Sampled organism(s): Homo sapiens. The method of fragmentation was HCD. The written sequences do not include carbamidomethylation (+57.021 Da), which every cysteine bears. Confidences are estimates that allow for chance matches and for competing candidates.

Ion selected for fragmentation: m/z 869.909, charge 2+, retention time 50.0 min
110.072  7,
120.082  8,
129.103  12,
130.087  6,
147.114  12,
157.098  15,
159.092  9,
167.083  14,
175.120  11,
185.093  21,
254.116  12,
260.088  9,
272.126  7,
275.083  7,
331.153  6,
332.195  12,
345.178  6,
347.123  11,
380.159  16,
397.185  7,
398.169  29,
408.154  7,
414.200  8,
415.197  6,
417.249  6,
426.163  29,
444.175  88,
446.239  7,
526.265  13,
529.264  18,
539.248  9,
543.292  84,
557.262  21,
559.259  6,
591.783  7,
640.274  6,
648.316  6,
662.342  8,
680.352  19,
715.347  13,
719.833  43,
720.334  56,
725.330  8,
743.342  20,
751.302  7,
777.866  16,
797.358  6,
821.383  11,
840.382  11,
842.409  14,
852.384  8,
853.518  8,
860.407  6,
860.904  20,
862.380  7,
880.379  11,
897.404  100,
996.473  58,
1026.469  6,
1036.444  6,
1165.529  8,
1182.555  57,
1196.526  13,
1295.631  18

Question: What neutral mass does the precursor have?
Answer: 1737.803 Da, found by subtracting 1.00728 from the m/z and multiplying the difference by 2.

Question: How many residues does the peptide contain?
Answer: 16 residues long.

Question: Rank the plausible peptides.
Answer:
  PSSGDIWVGCHPNGQK | confident, 99%

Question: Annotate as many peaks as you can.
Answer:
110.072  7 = imm H,
120.082  8 = ?,
129.103  12 = y1-H2O+,
130.087  6 = y1-NH3+,
147.114  12 = y1+,
157.098  15 = a2+,
159.092  9 = imm W,
167.083  14 = b2-H2O+,
175.120  11 = ?,
185.093  21 = b2+,
254.116  12 = b3-H2O+,
260.088  9 = int. SGD,
272.126  7 = b3+,
275.083  7 = ?,
331.153  6 = ?,
332.195  12 = y3+,
345.178  6 = ?,
347.123  11 = int. SSGD,
380.159  16 = ?,
397.185  7 = int. PNGQ,
398.169  29 = ?,
408.154  7 = ?,
414.200  8 = ?,
415.197  6 = int. DIW,
417.249  6 = ?,
426.163  29 = b5-H2O+,
444.175  88 = b5+,
446.239  7 = y4+,
526.265  13 = y5-NH3+,
529.264  18 = a6+,
539.248  9 = b6-H2O+,
543.292  84 = y5+,
557.262  21 = b6+,
559.259  6 = ?,
591.783  7 = y10++,
640.274  6 = ?,
648.316  6 = ?,
662.342  8 = ?,
680.352  19 = y6+,
715.347  13 = a7+,
719.833  43 = ?,
720.334  56 = ?,
725.330  8 = b7-H2O+,
743.342  20 = b7+,
751.302  7 = ?,
777.866  16 = y14++,
797.358  6 = ?,
821.383  11 = y15++,
840.382  11 = y7+,
842.409  14 = b8+,
852.384  8 = ?,
853.518  8 = ?,
860.407  6 = ?,
860.904  20 = precursor-H2O++,
862.380  7 = ?,
880.379  11 = y8-NH3+,
897.404  100 = y8+,
996.473  58 = y9+,
1026.469  6 = ?,
1036.444  6 = ?,
1165.529  8 = y10-NH3+,
1182.555  57 = y10+,
1196.526  13 = b11+,
1295.631  18 = y11+